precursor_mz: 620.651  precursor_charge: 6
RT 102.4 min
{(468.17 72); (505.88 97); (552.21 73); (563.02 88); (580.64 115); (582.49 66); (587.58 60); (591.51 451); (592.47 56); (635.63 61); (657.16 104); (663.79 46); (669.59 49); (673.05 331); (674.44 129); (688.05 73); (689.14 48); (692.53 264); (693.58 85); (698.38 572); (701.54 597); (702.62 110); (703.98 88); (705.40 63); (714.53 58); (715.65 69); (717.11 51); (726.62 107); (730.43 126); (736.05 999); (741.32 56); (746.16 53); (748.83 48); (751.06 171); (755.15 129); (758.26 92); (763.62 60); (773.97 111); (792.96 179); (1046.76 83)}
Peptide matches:
1) DWPREKLVDYFKNDTLAIIGYGSQGHGQGLNAR | 0.90
Modifications: none
Molecular formula: C166H252N48O50
Calculated mass: 3717.8652 Da
Bonds covered: 7 of 32
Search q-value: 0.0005
Observed mass: 3717.862 Da
Order not shown by the fragments: D1-L16, S23-R33
Labelled peaks:
{(468.17 72) (?); (505.88 97) (?); (552.21 73) (?); (563.02 88) (y(11)²⁺); (580.64 115) (?); (582.49 66) (?); (587.58 60) (?); (591.51 451) (y(12)²⁺); (592.47 56) (?); (635.63 61) (?); (657.16 104) (?); (663.79 46) (?); (669.59 49) (?); (673.05 331) (y(13)²⁺); (674.44 129) (b(16)³⁺); (688.05 73) (?); (689.14 48) (?); (692.53 264) (?); (693.58 85) (?); (698.38 572) (b(17)³⁺ or y(7)-NH3); (701.54 597) (y(14)²⁺); (702.62 110) (?); (703.98 88) (?); (705.40 63) (?); (714.53 58) (?); (715.65 69) (?); (717.11 51) (?); (726.62 107) (?); (730.43 126) (?); (736.05 999) (b(18)³⁺); (741.32 56) (?); (746.16 53) (?); (748.83 48) (?); (751.06 171) (?); (755.15 129) (?); (758.26 92) (?); (763.62 60) (?); (773.97 111) (?); (792.96 179) (?); (1046.76 83) (b(17)²⁺)}

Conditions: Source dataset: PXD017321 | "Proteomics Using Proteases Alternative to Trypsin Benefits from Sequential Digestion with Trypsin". The origin of the sample is Schizosaccharomyces pombe OY26. Sample details: strain: oy26; material: whole cell lysate; extract: in-gel digest with AspN. Enzyme used for proteolysis: Asp-N. The mass spectrometer used was LTQ Orbitrap Elite, with CID as the fragmentation method. Expect fragment mass errors of up to 0.5 m/z.